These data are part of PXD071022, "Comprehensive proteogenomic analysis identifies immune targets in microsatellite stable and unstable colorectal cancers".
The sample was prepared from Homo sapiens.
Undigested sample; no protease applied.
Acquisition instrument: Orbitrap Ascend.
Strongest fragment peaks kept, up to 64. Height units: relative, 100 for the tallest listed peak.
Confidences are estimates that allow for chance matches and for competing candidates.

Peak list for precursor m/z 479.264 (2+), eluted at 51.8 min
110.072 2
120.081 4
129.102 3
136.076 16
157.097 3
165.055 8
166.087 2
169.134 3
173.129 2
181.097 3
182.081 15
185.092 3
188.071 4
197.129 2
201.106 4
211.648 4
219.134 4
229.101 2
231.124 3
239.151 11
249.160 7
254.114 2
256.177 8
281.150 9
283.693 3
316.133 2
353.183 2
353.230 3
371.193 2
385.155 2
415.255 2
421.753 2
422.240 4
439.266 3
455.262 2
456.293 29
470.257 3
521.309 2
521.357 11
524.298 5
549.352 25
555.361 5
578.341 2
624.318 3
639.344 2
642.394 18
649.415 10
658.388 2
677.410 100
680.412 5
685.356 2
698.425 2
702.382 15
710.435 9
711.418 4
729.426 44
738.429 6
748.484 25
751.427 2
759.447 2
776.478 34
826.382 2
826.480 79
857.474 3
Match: MPSSVPLRA (confidence 0.99)
Molecular formula: C41H72N12O12S
Monoisotopic mass: 956.5113 Da
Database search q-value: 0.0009
From protein: Cytoplasmic dynein 2 intermediate chain 2 (DYNC2I2, Q96EX3)
Measured neutral mass: 956.513 Da
Stretches of unproven order: P6-A9
Identified fragments: {"y8": 826.480, "y7": 729.426, "y4": 456.293, "y6": 642.394, "y5": 555.361, "y7-H2O": 711.418, "a2": 201.106, "y4-NH3": 439.266, "precursor-H2O^2": 470.257, "b2": 229.101, "int. PSSV": 371.193, "b4-H2O": 385.155, "b3": 316.133}